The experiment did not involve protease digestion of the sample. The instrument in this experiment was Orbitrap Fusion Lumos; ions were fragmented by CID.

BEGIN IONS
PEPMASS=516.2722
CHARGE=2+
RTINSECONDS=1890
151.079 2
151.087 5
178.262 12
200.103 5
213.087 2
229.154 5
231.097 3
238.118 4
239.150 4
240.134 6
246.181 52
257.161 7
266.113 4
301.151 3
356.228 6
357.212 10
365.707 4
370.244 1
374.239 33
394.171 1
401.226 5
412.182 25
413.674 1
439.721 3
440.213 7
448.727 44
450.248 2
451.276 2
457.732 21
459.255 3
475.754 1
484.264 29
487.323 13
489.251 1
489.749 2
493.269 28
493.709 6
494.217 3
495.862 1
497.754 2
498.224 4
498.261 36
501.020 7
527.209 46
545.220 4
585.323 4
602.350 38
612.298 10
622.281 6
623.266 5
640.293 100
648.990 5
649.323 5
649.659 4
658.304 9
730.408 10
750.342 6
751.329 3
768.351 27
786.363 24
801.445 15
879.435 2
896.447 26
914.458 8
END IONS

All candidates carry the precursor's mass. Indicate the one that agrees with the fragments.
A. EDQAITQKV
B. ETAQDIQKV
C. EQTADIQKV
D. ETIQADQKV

The peptide is ETAQDIQKV (B). The number of matched b and y ions is 6 for A, 14 for B, 9 for C and 9 for D.

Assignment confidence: 0.99
Marked peaks: 246.18: y2; 374.24: y3; 487.32: y4; 602.35: y5; 730.41: y6; 365.71: y6++; 801.45: y7; 401.23: y7++; 231.10: b2; 545.22: b5; 658.30: b6; 786.36: b7; 914.46: b8; 457.73: b8++; 229.15: y2-NH3; 356.23: y3-H2O; 357.21: y3-NH3; 585.32: y5-NH3; 213.09: b2-H2O; 412.18: b4-H2O; 527.21: b5-H2O; 640.29: b6-H2O; 768.35: b7-H2O; 896.45: b8-H2O; 448.73: b8-H2O++; 200.10: int(AQ); 257.16: int(QK); 301.15: int(TAQ); 370.24: int(IQK)